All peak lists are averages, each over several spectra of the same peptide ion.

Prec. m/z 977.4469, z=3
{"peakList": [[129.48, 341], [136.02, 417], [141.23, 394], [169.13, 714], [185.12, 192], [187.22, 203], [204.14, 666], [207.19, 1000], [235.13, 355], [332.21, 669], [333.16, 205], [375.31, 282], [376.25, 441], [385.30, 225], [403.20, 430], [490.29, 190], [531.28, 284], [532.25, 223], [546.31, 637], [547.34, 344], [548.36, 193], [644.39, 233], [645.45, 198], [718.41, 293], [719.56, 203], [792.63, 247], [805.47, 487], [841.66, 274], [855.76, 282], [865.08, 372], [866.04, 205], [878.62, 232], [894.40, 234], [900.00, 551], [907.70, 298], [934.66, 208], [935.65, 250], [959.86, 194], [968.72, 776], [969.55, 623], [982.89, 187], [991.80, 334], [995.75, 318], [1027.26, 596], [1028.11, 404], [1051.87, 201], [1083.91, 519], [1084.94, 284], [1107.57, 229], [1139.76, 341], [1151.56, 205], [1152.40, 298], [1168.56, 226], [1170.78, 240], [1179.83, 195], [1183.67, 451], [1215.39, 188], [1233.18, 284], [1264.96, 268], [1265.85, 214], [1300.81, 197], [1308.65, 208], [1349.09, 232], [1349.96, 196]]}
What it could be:
#1 SFPAYAQLANGETHAGM[Oxidation]SLYSGDGLGDGK (confidence 0.99)
Formula: C126H188N34O45S
Share of listed intensity explained: 43%
Bond coverage: 14 of 28
Order not fixed by the main ion series: S1-F2, Y5-Q7, G11-E12, T13-M17, S18-Y20, G22-D23, G24-L25, G26-D27, G28-K29
Peaks accounted for:
- 204.14: y2
- 376.25: y4
- 546.31: y6
- 718.41: y8
- 805.47: y9
- 1168.56: y12
- 841.66: y17++
- 934.66: y19++
- 991.80: y20++
- 1027.26: y21++
- 1083.91: y22++
- 1264.96: y25++
- 1349.09: y27++
- 235.13: b2
- 332.21: b3
- 403.20: b4
- 878.62: b8
- 187.22: y2-NH3
- 644.39: y7-NH3
- 1151.56: y12-NH3
- 385.30: b4-H2O
- 207.19: a2
- 136.02: imm. Y

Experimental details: Sample species: Zea mays. Fragmentation used: HCD. Fragment tolerance: 0.5 m/z.